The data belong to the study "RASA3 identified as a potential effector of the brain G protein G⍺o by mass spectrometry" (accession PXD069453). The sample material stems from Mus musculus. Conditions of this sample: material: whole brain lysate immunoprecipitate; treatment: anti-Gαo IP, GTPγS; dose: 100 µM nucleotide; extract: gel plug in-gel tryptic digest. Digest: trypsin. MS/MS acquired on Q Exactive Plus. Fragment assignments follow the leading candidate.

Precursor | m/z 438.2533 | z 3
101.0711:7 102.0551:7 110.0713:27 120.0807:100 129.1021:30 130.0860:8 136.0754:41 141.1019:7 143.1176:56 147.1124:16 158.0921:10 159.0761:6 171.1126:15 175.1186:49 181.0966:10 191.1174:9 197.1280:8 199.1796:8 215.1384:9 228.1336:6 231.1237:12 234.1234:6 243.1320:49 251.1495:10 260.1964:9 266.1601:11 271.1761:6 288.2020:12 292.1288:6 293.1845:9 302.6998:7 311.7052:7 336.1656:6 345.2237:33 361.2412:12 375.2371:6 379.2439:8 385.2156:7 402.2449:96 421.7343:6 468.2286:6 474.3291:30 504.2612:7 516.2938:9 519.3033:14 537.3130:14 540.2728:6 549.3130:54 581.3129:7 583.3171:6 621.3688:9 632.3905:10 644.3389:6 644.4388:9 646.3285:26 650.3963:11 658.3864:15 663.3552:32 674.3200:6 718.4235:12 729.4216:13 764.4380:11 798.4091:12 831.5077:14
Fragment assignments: 175.1186 (y(1) +R), 288.2020 (y(2) +I), 345.2237 (y(3) +G), 402.2449 (y(4) +G), 549.3130 (y(5) +F), 663.3552 (y(6) +N), 266.1601 (b(2) +KH), 379.2439 (b(3) +L), 537.3130 (b(5) +GT), 650.3963 (b(6) +L), 764.4380 (b(7) +N), 158.0921 (y(1)-NH3), 271.1761 (y(2)-NH3), 385.2156 (y(4)-NH3), 646.3285 (y(6)-NH3), 519.3033 (b(5)-H2O), 632.3905 (b(6)-H2O), 143.1176 (LG-CO internal), 159.0761 (GT internal), 171.1126 (LG internal), 197.1280 (TL-H2O internal), 215.1384 (TL internal), 228.1336 (LN internal), 251.1495 (HL internal), 110.0713 (imm. H), 120.0807 (imm. F)
Proposed sequence: KHLGTLNFGGIR
Confidence in the match: 99%
Monoisotopic mass: 1311.7412 Da
Precursor error: -2.3 ppm
Matched intensity: 59%
Backbone bonds with an ion: 9 of 11
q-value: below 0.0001
Protein: V-type proton ATPase 116 kDa subunit a 1 (Atp6v0a1, Q9Z1G4)
Protein positions: 674-685
Protein's organism: Mus musculus
Measured neutral mass: 1311.738 Da